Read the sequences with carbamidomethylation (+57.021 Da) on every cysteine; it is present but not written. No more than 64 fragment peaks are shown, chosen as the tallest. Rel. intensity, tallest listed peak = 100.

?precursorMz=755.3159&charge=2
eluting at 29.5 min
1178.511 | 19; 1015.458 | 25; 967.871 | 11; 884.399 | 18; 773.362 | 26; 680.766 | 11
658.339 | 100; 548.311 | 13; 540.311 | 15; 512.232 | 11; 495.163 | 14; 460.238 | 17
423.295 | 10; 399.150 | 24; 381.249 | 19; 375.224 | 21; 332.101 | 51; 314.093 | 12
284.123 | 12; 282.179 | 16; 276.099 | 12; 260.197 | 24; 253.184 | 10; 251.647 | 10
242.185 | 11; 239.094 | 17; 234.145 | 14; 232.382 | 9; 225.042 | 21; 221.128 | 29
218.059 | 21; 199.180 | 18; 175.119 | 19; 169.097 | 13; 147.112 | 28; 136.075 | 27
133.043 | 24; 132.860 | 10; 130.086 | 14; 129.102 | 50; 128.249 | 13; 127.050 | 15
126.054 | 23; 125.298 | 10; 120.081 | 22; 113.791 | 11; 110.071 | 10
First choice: CGNYNQDPADDLK
Certainty: firm
Molecular formula: C61H92N18O25S | Matched intensity: 58% | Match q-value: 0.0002 | Organism: Homo sapiens | Precursor neutral mass: 1508.617 Da | Specificity: one end was not made by the enzyme | Residues whose order the peaks leave open: C1-G2, N5-Q6, P8-D10
What each peak is:
- y1-18, 129.102
- y1-17, 130.086
- a1, 133.043
- imm(Y), 136.075
- y1, 147.112
- internal PA, 169.097
- b2, 218.059
- y2-18, 242.185
- y2, 260.197
- internal DPA, 284.123
- b3-18, 314.093
- b3, 332.101
- y3, 375.224
- internal DPAD, 399.150
- b4, 495.163
- internal PADDL, 512.232
- y6, 658.339
- y7, 773.362
- y8-17, 884.399
- y9, 1015.458
- y10, 1178.511

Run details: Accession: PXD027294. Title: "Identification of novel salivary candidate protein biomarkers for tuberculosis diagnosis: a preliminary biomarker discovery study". Taxonomy: Homo sapiens. Conditions of this sample: material: saliva. Digestion of the proteins employed trypsin. Instrument used: Q Exactive. Fragmentation used: HCD.